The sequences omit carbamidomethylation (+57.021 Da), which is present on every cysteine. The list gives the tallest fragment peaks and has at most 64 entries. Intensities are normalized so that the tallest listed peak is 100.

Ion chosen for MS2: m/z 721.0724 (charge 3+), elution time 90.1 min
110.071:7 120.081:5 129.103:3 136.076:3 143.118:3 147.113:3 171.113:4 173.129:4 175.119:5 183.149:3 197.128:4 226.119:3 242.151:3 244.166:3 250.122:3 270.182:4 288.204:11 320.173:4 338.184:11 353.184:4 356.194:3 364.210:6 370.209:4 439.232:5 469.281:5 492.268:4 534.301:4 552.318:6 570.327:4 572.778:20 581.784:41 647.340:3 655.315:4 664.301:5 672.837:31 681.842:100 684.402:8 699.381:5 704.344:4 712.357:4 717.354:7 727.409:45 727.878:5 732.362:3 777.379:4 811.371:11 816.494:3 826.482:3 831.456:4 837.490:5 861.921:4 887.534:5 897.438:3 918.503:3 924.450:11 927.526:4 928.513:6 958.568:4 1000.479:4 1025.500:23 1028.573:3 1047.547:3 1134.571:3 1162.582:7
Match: IGAQVTPIGPAGATTVPAGVDLR
Chance of being right: 99%
Modifications: none
Molecular formula: C95H161N27O30
Calculated mass: 2160.1903 Da
From protein: Protein PafB (pafB, P9WIM1)
Position in protein: 217-239
Species: Mycobacterium tuberculosis
Precursor neutral mass: 2160.195 Da
Order taken from the database: I1-G2, P7-G9, P10-A13, P17-D21
Interpreted peaks:
* 143.118 = a2+
* 171.113 = b2+
* 175.119 = y1+
* 226.119 = int(GPA)
* 242.151 = b3+
* 288.204 = y2+
* 353.184 = b4-NH3+
* 356.194 = int(GAQV)
* 364.210 = y7++
* 370.209 = b4+
* 469.281 = b5+
* 552.318 = b6-H2O+
* 570.327 = b6+
* 727.409 = y7+
* 826.482 = y8+
* 837.490 = b9+
* 927.526 = y9+
* 1028.573 = y10+

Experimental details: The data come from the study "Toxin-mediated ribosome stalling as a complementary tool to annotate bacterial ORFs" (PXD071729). Taxonomy: Mycobacterium tuberculosis H37Rv. Proteins were subjected to digestion with trypsin. Acquisition instrument: Orbitrap Eclipse.